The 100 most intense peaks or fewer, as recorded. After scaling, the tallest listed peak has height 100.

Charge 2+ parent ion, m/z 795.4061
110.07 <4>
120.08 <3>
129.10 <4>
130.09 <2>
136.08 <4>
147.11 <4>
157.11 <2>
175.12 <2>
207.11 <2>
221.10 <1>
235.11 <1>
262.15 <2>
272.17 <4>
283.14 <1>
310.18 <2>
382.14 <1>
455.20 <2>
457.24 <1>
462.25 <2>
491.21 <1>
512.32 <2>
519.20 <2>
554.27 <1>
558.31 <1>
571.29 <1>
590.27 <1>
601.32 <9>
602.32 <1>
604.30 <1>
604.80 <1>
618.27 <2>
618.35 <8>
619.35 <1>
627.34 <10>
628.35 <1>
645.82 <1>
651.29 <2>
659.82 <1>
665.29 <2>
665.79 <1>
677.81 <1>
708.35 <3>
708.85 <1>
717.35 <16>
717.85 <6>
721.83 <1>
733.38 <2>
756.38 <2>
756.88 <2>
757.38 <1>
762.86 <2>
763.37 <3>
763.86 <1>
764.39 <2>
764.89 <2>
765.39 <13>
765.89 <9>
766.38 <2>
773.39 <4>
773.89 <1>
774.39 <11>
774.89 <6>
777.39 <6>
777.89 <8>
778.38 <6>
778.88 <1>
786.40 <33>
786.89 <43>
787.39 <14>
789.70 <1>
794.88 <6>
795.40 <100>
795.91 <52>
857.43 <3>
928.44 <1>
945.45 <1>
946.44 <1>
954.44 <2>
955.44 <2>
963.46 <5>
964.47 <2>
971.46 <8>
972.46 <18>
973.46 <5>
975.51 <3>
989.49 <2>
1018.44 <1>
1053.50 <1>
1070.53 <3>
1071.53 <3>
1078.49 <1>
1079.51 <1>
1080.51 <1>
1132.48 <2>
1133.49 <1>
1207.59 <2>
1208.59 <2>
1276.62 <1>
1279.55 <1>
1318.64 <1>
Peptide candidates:
1) RLIEDTEDW[Trp->Kynurenin]RPR (probable, 90%)
Elemental formula: C67H108N22O23 | Share of listed intensity explained: 66% | Bond coverage: 7 of 11 | Species: Homo sapiens | Observed mass: 1588.798 Da | Stretches of unproven order: L2-E4, T6-E7, W9-R10
Interpreted peaks:
mz,ion
157.11,y1-H2O
175.12,y1
272.17,y2
512.32,b4
601.32,y4-NH3
602.32,y4-NH3 13C
618.35,y4
619.35,y4 13C
627.34,b5
628.35,b5 13C
659.82,b10^2+
708.35,b11^2+
708.85,b11^2+ 13C
717.35,y11^2+
717.85,y11^2+ 13C
733.38,y5
786.40,precursor-H2O^2+
786.89,precursor-NH3^2+
787.39,precursor-NH3^2+ 13C
795.40,precursor^2+
795.91,precursor^2+ 13C
857.43,b7
945.45,y7-H2O
946.44,y7-NH3
954.44,b8-H2O
955.44,b8-H2O 13C
963.46,y7
964.47,y7 13C
972.46,b8
973.46,b8 13C
1078.49,y8
1318.64,b10

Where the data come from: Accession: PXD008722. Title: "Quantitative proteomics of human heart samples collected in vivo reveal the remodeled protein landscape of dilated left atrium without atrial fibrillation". organism=Homo sapiens. Protease for the digest: trypsin. These are HCD spectra acquired on Q Exactive.